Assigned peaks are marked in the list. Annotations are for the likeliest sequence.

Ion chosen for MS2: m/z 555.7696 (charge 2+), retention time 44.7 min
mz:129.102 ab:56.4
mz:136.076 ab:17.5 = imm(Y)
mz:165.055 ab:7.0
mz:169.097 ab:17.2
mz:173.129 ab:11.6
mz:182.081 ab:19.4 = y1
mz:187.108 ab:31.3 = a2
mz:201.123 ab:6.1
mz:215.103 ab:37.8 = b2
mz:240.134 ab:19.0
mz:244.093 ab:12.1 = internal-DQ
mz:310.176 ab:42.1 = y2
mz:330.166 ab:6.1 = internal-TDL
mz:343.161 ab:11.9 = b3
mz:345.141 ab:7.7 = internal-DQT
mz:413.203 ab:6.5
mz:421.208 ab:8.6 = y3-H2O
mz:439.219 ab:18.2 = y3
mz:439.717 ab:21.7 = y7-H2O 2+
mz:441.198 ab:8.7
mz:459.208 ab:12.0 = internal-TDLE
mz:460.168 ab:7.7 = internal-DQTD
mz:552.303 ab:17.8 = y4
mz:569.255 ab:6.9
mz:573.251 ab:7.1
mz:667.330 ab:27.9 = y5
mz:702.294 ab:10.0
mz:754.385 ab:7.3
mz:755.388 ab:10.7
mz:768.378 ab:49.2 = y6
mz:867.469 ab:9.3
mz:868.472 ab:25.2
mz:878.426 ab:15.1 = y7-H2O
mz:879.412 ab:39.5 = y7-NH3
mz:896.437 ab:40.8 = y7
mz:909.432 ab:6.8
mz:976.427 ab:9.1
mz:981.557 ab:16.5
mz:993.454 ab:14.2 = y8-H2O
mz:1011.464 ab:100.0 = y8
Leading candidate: VDQTDLEKY [almost certain, 99%]
Mods: none
Theoretical neutral mass: 1109.5241 Da
Mass error: +0.5 ppm
Share of listed intensity explained: 70%
Backbone bonds with an ion: 8 of 8
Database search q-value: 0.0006
Organism: Homo sapiens
Residues whose order the peaks leave open: none

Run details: Taxonomy: Homo sapiens. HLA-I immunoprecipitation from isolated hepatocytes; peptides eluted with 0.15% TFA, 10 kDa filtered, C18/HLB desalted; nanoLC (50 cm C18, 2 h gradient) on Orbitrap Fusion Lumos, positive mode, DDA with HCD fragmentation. Experimental condition: extract: HLA-I bound peptides (immunoprecipitation). No enzymatic digestion preceded the measurement of these peptides. The spectra come from Orbitrap Fusion Lumos, and fragmentation was by HCD.